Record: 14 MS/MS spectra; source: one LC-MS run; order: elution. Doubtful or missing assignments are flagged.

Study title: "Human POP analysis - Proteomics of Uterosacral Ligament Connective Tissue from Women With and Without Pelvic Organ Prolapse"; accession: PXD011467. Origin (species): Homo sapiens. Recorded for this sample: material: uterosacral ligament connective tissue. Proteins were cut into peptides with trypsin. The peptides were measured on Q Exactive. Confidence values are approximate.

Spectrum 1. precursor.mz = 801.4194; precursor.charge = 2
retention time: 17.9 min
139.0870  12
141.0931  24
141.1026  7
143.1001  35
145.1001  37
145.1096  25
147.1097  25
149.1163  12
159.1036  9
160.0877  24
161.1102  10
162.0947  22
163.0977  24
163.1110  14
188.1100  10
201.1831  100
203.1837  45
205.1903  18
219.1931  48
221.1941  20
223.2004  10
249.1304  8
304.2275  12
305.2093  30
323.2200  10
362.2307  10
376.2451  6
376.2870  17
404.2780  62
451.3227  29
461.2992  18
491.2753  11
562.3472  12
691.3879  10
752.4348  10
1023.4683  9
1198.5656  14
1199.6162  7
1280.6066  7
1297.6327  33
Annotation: {"305.21": "cleaved tag", "376.29": "a1", "404.28": "b1", "461.30": "b2", "562.35": "b3", "691.39": "b4", "1023.47": "b7", "1198.57": "y8"}
Best candidate: (+304.21)-VGTEC(+57.02)GN(+0.98)QK(+304.21)
Reliability: moderate, 65%
Other candidates: (+304.21)-VGTEC(+57.02)GNQ(+0.98)K(+304.21) (very low, 25%)
Species: Homo sapiens

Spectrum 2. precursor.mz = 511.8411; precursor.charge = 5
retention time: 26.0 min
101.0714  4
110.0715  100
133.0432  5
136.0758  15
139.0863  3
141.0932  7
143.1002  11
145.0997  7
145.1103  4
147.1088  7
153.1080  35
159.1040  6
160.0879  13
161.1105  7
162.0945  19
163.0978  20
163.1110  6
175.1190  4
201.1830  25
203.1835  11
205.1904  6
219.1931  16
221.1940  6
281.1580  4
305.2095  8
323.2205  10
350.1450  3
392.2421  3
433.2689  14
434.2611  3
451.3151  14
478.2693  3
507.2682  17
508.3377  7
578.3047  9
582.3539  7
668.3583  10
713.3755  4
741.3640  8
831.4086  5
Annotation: {"110.07": "immonium H", "133.04": "immonium C(cam)", "136.08": "immonium Y", "305.21": "cleaved tag", "350.15": "int(HPD)", "392.24": "b1", "451.32": "y1", "507.27": "b2", "508.34": "y2", "578.30": "b3", "713.38": "a4", "741.36": "b4"}
Best candidate: (+304.21)-SDAYHPDHFNC(+57.02)THC(+57.02)GK(+304.21) as its M+1 isotope
Reliability: high, 85%
Other candidates: -
PTMs: an iTRAQ 8-plex tag on the N-terminus, carbamidomethylation on C11, carbamidomethylation on C14 and an iTRAQ 8-plex tag on K16
Species: Homo sapiens
Order not fixed by the main ion series: H5-C14

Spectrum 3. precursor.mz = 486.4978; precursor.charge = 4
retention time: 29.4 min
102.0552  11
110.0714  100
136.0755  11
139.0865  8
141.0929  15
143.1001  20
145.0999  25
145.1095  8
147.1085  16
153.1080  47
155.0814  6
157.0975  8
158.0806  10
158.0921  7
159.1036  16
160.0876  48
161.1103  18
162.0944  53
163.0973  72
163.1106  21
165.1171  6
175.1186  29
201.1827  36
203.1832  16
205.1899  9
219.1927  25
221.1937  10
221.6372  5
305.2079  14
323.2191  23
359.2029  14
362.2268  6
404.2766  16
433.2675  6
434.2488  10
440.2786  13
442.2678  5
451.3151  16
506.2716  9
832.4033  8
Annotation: {"102.06": "immonium E", "110.07": "immonium H", "158.09": "y1-NH3", "175.12": "y1", "359.20": "y3", "506.27": "y4", "832.40": "b5"}
Best candidate: (+304.21)-ESSSHHPGIAEFPSR as its M+1 isotope
Reliability: high, 85%
Other candidates: -
PTMs: an iTRAQ 8-plex tag on the N-terminus
Species: Homo sapiens
Order not fixed by the main ion series: E1-H5, H6-E11, P13-S14

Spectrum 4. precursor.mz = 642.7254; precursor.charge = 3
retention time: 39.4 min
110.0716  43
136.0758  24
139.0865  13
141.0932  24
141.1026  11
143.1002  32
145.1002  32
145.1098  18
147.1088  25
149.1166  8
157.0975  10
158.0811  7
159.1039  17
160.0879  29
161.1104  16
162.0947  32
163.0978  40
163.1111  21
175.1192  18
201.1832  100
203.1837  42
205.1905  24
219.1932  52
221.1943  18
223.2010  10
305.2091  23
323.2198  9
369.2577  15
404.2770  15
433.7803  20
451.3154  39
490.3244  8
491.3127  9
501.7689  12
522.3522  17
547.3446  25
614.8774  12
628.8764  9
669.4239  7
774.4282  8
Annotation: {"136.08": "immonium Y", "369.26": "b1^2", "433.78": "b2^2", "451.32": "y1", "490.32": "b3^2", "522.35": "y2", "547.34": "b4^2", "628.88": "b5^2", "669.42": "y3"}
Best candidate: (+304.21)-K(+304.21)ELNYFAK(+304.21) as its M+1 isotope
Reliability: very high, 99%
Other candidates: -
PTMs: an iTRAQ 8-plex tag on the N-terminus, an iTRAQ 8-plex tag on K1 and an iTRAQ 8-plex tag on K8
Species: Homo sapiens
Order not fixed by the main ion series: none

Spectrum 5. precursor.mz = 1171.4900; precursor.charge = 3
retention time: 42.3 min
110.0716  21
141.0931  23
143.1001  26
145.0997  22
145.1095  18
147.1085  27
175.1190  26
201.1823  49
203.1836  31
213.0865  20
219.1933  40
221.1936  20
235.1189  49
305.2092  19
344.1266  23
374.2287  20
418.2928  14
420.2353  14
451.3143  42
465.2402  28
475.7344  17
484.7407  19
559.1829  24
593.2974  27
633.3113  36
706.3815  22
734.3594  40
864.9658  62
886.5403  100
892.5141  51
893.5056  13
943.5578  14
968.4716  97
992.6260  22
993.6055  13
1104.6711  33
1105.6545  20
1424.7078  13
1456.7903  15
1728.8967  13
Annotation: {"110.07": "immonium H", "175.12": "y1", "305.21": "cleaved tag", "344.13": "int(DPM)", "465.24": "b1", "475.73": "y8-H2O^2", "484.74": "y8^2", "559.18": "int(PDAC(+57.02)D)", "593.30": "b2", "633.31": "y5", "706.38": "b3", "734.36": "y6", "968.47": "y8"}
Best candidate: (+304.21)-C(+57.02)QLC(+57.02)EC(+57.02)SGNIDPMDPDAC(+57.02)DPHTGQC(+57.02)LR as its M+2 isotope
Reliability: high, 85%
Other candidates: -
PTMs: an iTRAQ 8-plex tag on the N-terminus, carbamidomethylation on C1, carbamidomethylation on C4, carbamidomethylation on C6, carbamidomethylation on C18 and carbamidomethylation on C25
Species: Homo sapiens
Order not fixed by the main ion series: C4-D19, P20-H21, G23-L26

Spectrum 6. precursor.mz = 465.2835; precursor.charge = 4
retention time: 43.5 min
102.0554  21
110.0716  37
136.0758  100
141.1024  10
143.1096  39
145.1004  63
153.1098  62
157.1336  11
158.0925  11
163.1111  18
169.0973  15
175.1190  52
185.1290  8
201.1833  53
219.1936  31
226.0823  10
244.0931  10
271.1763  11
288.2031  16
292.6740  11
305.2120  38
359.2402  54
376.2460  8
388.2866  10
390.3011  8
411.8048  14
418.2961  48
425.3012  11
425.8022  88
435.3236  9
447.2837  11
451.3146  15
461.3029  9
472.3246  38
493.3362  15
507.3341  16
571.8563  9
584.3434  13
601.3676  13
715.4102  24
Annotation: {"102.06": "immonium E", "136.08": "immonium Y", "157.13": "int(LA-CO)", "158.09": "y1-NH3", "175.12": "y1", "185.13": "int(LA)", "226.08": "int(EN-H2O)", "244.09": "int(EN)", "271.18": "y2-NH3", "288.20": "y2", "292.67": "y5-NH3^2", "305.21": "cleaved tag", "359.24": "y3", "390.30": "a1", "418.30": "b1", "425.80": "b2^2", "472.32": "y4", "507.33": "b3^2", "571.86": "b4^2", "584.34": "y5-NH3", "601.37": "y5", "715.41": "y6"}
Best candidate: (+304.21)-LK(+304.21)YENELALR as its M+1 isotope
Reliability: very high, 99%
Other candidates: -
PTMs: an iTRAQ 8-plex tag on the N-terminus and an iTRAQ 8-plex tag on K2
Order not fixed by the main ion series: none

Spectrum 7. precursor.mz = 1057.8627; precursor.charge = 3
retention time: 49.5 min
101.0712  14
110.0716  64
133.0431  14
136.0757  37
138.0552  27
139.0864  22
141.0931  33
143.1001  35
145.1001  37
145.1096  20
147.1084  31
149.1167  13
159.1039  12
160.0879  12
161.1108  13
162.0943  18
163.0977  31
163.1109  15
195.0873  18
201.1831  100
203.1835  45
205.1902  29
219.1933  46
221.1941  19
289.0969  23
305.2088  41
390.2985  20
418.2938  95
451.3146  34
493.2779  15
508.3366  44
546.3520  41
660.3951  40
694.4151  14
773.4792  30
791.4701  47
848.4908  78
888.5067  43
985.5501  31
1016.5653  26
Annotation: {"101.07": "immonium Q", "110.07": "immonium H", "133.04": "immonium C(cam)", "136.08": "immonium Y", "195.09": "int(HG)", "289.10": "int(C(+57.02)Q)", "305.21": "cleaved tag", "390.30": "a1", "418.29": "b1", "451.31": "y1", "493.28": "y6^2", "508.34": "y2", "546.35": "b2", "660.40": "b3", "694.42": "y3", "773.48": "b4", "791.47": "y4", "848.49": "y5", "888.51": "b5", "985.55": "y6", "1016.57": "b6"}
Best candidate: (+304.21)-IQNLDQSC(+57.02)QGTYIC(+57.02)QAHGPWGK(+304.21) as its M+2 isotope
Reliability: high, 95%
Other candidates: -
PTMs: an iTRAQ 8-plex tag on the N-terminus, carbamidomethylation on C8, carbamidomethylation on C14 and an iTRAQ 8-plex tag on K22
Species: Homo sapiens
Order not fixed by the main ion series: S7-A16

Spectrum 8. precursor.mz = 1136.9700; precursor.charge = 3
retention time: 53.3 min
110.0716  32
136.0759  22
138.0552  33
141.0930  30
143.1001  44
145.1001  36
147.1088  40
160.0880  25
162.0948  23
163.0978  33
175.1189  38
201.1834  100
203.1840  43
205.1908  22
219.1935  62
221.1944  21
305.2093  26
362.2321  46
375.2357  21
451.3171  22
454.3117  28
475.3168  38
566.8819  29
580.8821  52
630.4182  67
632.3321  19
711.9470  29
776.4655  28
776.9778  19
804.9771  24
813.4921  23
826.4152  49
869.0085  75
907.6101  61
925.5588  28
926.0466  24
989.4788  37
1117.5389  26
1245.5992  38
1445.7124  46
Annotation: {"110.07": "immonium H", "136.08": "immonium Y", "175.12": "y1", "305.21": "cleaved tag", "362.23": "b1", "375.24": "y3", "454.31": "b3^2", "475.32": "b2", "580.88": "b6^2", "630.42": "b7^2", "632.33": "y5", "711.95": "b8^2", "776.47": "b9^2", "804.98": "b10^2", "826.42": "y7", "869.01": "b11^2", "907.61": "b3", "925.56": "b12^2", "989.48": "y8", "1117.54": "y9", "1245.60": "y10", "1445.71": "y12"}
Best candidate: (+304.21)-GLK(+304.21)PGVVYEGQLISIQQYGHQEVTR as its M+1 isotope
Reliability: very high, 99%
Other candidates: -
PTMs: an iTRAQ 8-plex tag on the N-terminus and an iTRAQ 8-plex tag on K3
Species: Homo sapiens
Order not fixed by the main ion series: P4-V6, S14-I15, G19-H20, Q21-E22, V23-T24

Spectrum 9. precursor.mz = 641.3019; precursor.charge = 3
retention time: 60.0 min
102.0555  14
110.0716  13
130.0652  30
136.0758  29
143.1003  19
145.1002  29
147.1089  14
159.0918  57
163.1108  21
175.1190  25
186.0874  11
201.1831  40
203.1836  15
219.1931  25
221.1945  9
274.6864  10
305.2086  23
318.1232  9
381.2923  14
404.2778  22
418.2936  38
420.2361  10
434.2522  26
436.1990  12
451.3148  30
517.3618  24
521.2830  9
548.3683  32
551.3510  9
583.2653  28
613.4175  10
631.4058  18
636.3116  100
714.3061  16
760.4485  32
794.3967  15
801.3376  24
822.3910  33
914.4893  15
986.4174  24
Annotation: {"102.06": "immonium E", "159.09": "immonium W", "175.12": "y1", "318.12": "y2-NH3", "434.25": "b1", "436.20": "y3", "521.28": "b2", "583.27": "y4", "636.31": "b3", "714.31": "y5", "794.40": "a4", "801.34": "y6", "822.39": "b4", "986.42": "y8"}
Best candidate: (+304.21)-ESDWLGQSMFTC(+57.02)R as its M+1 isotope
Reliability: very high, 99%
Other candidates: -
PTMs: an iTRAQ 8-plex tag on the N-terminus and carbamidomethylation on C12
Species: Homo sapiens
Order not fixed by the main ion series: G6-Q7, T11-C12

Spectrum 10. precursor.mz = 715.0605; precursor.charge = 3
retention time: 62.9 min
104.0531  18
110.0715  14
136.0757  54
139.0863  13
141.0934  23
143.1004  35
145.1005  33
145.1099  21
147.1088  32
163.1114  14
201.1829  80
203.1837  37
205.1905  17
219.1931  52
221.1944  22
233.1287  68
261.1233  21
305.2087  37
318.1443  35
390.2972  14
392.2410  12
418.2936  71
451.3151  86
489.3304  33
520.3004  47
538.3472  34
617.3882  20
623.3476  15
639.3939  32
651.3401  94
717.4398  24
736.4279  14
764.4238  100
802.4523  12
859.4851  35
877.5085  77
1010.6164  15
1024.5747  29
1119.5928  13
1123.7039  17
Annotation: {"104.05": "immonium M", "136.08": "immonium Y", "233.13": "int(PY-CO)", "261.12": "int(PY)", "305.21": "cleaved tag", "318.14": "int(PYG)", "392.24": "b1", "451.32": "y1", "520.30": "b2", "538.35": "y2", "623.35": "a3", "639.39": "y3", "651.34": "b3", "736.43": "a4", "764.42": "b4", "802.45": "y4", "859.49": "y5", "877.51": "b5", "1024.57": "b6", "1119.59": "y7"}
Best candidate: (+304.21)-SQMLLFPYGYTSK(+304.21)
Reliability: very high, 99%
Other candidates: -
PTMs: an iTRAQ 8-plex tag on the N-terminus and an iTRAQ 8-plex tag on K13
Species: Homo sapiens
Order not fixed by the main ion series: P7-Y8

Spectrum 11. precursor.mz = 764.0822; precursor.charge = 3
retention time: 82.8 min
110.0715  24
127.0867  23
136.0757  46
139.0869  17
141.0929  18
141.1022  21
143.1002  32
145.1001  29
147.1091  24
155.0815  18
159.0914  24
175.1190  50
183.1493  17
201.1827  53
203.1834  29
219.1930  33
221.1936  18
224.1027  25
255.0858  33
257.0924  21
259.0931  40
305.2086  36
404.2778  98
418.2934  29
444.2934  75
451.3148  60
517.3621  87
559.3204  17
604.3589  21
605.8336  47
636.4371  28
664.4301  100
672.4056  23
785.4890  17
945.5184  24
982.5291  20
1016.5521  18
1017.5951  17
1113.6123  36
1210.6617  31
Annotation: {"127.09": "int(PG-CO)", "155.08": "int(PG)", "175.12": "y1", "404.28": "b1", "444.29": "y4", "517.36": "b2", "559.32": "y5", "605.83": "y11^2", "636.44": "a3", "664.43": "b3", "672.41": "y6", "785.49": "y7", "945.52": "y8", "1016.55": "y9", "1113.61": "y10", "1210.66": "y11"}
Best candidate: (+304.21)-VLFPGC(+57.02)TPPAC(+57.02)LLDGLVR as its M+1 isotope
Reliability: very high, 99%
Other candidates: -
PTMs: an iTRAQ 8-plex tag on the N-terminus, carbamidomethylation on C6 and carbamidomethylation on C11
Species: Homo sapiens
Order not fixed by the main ion series: P4-T7, G15-V17

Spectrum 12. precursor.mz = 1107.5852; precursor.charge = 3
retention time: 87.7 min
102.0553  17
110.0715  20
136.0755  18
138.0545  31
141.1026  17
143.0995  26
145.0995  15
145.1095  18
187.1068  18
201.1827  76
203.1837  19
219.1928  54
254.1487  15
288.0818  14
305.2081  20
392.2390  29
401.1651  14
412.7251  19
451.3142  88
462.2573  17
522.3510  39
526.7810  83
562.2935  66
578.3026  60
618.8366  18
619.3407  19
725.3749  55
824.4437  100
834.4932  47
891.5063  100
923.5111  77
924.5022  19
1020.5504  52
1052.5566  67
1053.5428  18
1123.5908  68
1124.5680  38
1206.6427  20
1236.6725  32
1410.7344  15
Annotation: {"102.06": "immonium E", "305.21": "cleaved tag", "392.24": "b1", "451.31": "y1", "522.35": "y2", "578.30": "b3", "725.37": "b4", "824.44": "b5", "834.49": "y5", "891.51": "y6", "923.51": "b6", "1020.55": "y7", "1052.56": "b7", "1123.59": "b8", "1236.67": "b9"}
Best candidate: (+304.21)-SADFVVEAIGTEVGTLGFSIEGPSQAK(+304.21) as its M+3 isotope
Reliability: high, 90%
Other candidates: -
PTMs: an iTRAQ 8-plex tag on the N-terminus and an iTRAQ 8-plex tag on K27
Species: Homo sapiens
Order not fixed by the main ion series: A2-D3, G10-I20, P23-Q25

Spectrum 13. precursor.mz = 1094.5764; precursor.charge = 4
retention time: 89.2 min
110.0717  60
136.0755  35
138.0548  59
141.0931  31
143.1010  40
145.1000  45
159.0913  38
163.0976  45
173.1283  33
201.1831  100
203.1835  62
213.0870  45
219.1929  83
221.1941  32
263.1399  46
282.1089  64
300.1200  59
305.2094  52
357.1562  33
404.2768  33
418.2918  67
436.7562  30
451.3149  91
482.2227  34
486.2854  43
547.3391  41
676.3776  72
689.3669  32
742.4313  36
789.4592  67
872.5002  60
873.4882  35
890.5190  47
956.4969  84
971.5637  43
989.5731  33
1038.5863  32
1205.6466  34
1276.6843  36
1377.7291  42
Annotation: {"110.07": "immonium H", "136.08": "immonium Y", "159.09": "immonium W", "213.09": "int(PD)", "305.21": "cleaved tag", "418.29": "b1", "451.31": "y1", "547.34": "b2", "676.38": "b3", "742.43": "y3", "789.46": "b4", "872.50": "b5-H2O", "956.50": "y13^2", "971.56": "b6-H2O", "989.57": "b6", "1205.65": "b8", "1276.68": "b9", "1377.73": "b10"}
Best candidate: (+304.21)-LEELTVTDATPDSLSLSWTVPEGQFDHFLVQYK(+304.21) as its M+1 isotope
Reliability: high, 90%
Other candidates: -
PTMs: an iTRAQ 8-plex tag on the N-terminus and an iTRAQ 8-plex tag on K33
Species: Homo sapiens
Order not fixed by the main ion series: T5-V6, T7-D8, P11-V20, P21-V30, Q31-Y32

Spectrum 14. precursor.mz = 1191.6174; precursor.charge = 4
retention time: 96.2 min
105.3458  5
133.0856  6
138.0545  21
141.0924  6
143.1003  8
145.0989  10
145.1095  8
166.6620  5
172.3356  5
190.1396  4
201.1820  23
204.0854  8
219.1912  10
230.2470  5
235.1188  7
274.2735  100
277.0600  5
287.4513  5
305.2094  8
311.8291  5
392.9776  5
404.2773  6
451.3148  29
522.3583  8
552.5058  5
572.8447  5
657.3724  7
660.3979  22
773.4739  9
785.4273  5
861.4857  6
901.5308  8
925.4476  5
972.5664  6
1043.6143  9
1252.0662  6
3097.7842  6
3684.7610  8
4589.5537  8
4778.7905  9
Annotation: {"305.21": "cleaved tag", "451.31": "y1", "522.36": "y2", "660.40": "b3", "773.47": "b4", "901.53": "b5", "972.57": "b6", "1043.61": "b7"}
Best candidate: (+304.21)-QNLLQAAGNVGQASGELLQQIGESDTDPHFQDALM(+15.99)QLAK(+304.21) as its M+3 isotope
Reliability: low, 45%
Other candidates: (+304.21)-QNLLQAAGNVGQASGELLQQIGESDTDP(+15.99)HFQDALMQLAK(+304.21) as its M+3 isotope (very low, 10%)